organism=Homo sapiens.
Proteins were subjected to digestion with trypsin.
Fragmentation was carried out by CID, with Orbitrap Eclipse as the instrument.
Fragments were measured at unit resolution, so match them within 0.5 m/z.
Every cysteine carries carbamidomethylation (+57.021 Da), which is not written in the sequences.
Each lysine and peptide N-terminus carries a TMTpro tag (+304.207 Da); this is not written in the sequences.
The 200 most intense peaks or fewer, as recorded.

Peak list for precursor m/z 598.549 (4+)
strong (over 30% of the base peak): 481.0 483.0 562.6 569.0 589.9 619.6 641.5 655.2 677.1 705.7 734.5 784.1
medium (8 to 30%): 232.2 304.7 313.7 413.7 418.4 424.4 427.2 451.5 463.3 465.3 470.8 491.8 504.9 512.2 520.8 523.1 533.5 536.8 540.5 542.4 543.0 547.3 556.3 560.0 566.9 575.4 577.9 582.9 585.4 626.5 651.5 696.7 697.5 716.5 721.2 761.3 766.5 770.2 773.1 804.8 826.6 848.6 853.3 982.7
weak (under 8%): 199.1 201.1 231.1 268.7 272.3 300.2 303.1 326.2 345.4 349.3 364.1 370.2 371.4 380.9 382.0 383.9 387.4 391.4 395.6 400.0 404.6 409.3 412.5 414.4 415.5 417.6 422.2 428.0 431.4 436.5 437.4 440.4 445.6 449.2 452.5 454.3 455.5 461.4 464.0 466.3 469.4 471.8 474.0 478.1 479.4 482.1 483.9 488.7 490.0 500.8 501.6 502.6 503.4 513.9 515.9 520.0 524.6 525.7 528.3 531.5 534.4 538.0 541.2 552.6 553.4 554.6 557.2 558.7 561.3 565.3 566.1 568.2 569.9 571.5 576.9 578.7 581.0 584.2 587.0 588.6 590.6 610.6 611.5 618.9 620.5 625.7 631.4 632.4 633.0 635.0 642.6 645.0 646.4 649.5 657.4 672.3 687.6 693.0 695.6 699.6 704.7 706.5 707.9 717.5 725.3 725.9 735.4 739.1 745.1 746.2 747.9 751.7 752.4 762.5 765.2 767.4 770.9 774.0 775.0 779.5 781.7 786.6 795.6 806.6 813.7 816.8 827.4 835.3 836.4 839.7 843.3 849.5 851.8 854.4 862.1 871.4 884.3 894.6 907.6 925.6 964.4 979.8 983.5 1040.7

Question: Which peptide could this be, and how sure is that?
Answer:
1. CADDSETANYISAHTK (prob. 0.99)

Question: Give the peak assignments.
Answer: 424.4: y(5)^2; 451.5: y(1); 452.5: y(1)+i; 465.3: b(1); 466.3: b(1)+i; 470.8: y(10)^3; 481.0: y(6)^2; 562.6: y(7)^2; 569.0: b(8)-H2O^2; 577.9: b(8)^2; 619.6: y(8)^2 or y(14)^3; 651.5: b(3); 655.2: y(9)^2; 705.7: y(10)^2; 716.5: b(10)^2; 766.5: b(4); 767.4: b(4)+i; 770.2: y(11)^2; 773.1: b(11)^2; 853.3: b(5); 854.4: b(5)+i